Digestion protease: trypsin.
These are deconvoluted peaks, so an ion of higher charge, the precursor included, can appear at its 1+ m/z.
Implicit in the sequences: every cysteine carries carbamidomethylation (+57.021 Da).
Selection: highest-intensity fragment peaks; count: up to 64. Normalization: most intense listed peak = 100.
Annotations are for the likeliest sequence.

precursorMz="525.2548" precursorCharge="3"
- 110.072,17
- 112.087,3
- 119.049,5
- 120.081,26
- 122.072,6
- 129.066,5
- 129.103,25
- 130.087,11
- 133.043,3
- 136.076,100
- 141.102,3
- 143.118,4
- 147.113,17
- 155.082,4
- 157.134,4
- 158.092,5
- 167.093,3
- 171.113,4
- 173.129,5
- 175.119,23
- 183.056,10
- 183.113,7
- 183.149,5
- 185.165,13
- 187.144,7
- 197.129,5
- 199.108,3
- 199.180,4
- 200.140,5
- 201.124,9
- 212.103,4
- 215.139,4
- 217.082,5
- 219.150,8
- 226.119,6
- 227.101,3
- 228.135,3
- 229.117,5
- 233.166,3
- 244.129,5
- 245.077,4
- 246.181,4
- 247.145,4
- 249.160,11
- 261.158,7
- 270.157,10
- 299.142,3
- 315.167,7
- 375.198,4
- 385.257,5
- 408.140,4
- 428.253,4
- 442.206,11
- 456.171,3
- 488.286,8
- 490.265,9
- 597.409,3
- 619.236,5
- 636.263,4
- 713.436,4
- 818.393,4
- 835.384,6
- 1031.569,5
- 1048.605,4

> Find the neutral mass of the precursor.
A neutral mass of 1572.743 Da follows from (m/z − 1.00728) × 3.

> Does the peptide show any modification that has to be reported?
Modifications to report: none.

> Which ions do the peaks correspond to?
147.113  y(1)
261.158  y(2)
375.198  y(3)
488.286  y(4)
244.129  b(2)
636.263  b(5)
129.103  y(1)-H2O
130.087  y(1)-NH3
226.119  b(2)-H2O
227.101  b(2)-NH3
456.171  b(4)-NH3
619.236  b(5)-NH3
428.253  int SLLN
136.076  Imm-Y

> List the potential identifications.
1. KDDNYYSSLLNNK, 99%

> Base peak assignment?
m/z 136.076 = Imm-Y; the immonium ion of tyrosine.

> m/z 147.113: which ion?
m/z: 147.113 | Ion: y(1) | Description: the last residue (K), charge 1+